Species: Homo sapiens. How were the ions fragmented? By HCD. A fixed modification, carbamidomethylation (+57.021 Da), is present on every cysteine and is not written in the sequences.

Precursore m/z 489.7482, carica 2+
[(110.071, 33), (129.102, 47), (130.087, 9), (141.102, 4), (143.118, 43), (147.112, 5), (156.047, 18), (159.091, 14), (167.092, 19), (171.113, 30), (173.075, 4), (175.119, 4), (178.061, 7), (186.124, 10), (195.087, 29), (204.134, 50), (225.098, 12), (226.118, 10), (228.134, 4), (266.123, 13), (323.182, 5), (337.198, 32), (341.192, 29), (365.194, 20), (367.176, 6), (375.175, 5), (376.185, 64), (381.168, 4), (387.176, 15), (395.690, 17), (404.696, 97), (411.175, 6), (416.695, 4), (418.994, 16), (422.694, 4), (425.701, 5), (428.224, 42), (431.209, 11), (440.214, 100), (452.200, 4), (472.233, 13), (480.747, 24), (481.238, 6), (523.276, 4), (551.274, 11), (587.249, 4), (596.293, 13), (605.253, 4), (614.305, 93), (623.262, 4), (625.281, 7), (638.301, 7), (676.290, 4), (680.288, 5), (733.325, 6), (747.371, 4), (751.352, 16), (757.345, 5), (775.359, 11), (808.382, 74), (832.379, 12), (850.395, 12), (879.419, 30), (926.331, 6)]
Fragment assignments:
| m/z | ion |
|---|---|
| 147.11 | y1 |
| 204.13 | y2 |
| 341.19 | y3 |
| 428.22 | y4 |
| 614.31 | y5 |
| 376.19 | y6++ |
| 808.38 | y7 |
| 404.70 | y7++ |
| 879.42 | y8 |
| 440.21 | y8++ |
| 171.11 | b2 |
| 228.13 | b3 |
| 365.19 | b4 |
| 551.27 | b5 |
| 638.30 | b6 |
| 775.36 | b7 |
| 832.38 | b8 |
| 416.70 | b8++ |
| 129.10 | y1-H2O |
| 130.09 | y1-NH3 |
| 186.12 | y2-H2O |
| 323.18 | y3-H2O |
| 596.29 | y5-H2O |
| 367.18 | y6-H2O++ |
| 395.69 | y7-H2O++ |
| 431.21 | y8-H2O++ |
| 757.35 | b7-H2O |
| 143.12 | a2 |
| 337.20 | a4 |
| 523.28 | a5 |
| 747.37 | a7 |
| 480.75 | precursor-H2O++ |
| 481.24 | precursor-NH3++ |
| 167.09 | internal GH-CO |
| 195.09 | internal GH |
| 225.10 | internal SH |
| 266.12 | internal AGH |
| 381.17 | internal GHW |
| 411.18 | internal HWS |
| 452.20 | internal AGHW |
| 110.07 | imm. H |
| 159.09 | imm. W |
Candidates:
1. VAGHWSHGK [0.99]
Chemical formula: C44H63N15O11 | Calculated mass: 977.4831 Da | Error: -1.3 ppm | Share of listed intensity explained: 86% | Bonds covered: 8 of 8 | Precursor neutral mass: 977.482 Da | Order not fixed by the main ion series: none